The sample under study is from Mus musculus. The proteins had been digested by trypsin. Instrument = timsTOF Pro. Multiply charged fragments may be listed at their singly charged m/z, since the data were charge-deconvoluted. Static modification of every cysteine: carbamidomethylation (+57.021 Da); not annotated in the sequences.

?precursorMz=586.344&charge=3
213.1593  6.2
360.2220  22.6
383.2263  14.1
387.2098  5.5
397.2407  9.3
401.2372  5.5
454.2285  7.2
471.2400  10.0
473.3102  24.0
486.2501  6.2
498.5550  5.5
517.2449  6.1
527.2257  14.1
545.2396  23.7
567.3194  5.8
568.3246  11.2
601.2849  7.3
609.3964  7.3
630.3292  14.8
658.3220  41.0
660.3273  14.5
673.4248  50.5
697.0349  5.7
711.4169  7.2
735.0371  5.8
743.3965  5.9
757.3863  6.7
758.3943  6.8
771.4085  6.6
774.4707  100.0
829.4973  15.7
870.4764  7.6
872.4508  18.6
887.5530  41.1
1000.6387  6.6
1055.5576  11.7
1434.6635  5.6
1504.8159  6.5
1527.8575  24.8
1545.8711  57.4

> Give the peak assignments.
360.2220 [y3 +VNK], 473.3102 [y4 +I], 673.4248 [y6 +SL], 774.4707 [y7 +T], 887.5530 [y8 +L], 1000.6387 [y9 +I], 213.1593 [b2 +VL], 397.2407 [b4 +PS], 757.3863 [b7 +LSC], 870.4764 [b8 +I], 1527.8575 [y14-NH3], 545.2396 [int PSLSC], 658.3220 [int PSLSCI]

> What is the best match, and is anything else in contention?
VLPSLSCILTSLIVNK - 99%

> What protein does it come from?
FIGNL1-interacting regulator of recombination and mitosis (Firrm, Q3TQQ9), residues 740 to 755.

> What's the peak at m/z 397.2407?
It is b4 at m/z 397.2407: the first 4 residues (VLPS), charge 1+.